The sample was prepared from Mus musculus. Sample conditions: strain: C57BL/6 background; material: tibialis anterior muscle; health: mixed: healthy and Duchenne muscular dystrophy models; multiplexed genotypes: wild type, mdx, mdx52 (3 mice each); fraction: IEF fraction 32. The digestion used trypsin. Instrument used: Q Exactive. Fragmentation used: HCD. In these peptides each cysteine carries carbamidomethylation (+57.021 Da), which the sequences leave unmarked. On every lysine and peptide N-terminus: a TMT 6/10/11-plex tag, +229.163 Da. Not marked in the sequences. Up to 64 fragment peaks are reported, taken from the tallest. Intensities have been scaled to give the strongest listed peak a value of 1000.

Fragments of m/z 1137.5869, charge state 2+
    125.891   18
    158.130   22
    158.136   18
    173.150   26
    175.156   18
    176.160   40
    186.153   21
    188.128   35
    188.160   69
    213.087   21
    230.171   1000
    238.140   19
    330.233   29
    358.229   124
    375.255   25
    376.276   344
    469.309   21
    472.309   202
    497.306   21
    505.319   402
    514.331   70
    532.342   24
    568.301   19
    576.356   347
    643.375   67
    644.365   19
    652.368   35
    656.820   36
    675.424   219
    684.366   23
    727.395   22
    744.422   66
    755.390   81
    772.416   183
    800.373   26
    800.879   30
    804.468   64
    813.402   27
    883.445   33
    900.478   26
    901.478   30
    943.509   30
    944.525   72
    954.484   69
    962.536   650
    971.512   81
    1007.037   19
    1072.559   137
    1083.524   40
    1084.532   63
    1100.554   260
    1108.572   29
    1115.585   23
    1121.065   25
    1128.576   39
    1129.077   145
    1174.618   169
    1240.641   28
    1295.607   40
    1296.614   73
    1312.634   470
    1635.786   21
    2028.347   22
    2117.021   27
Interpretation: unassigned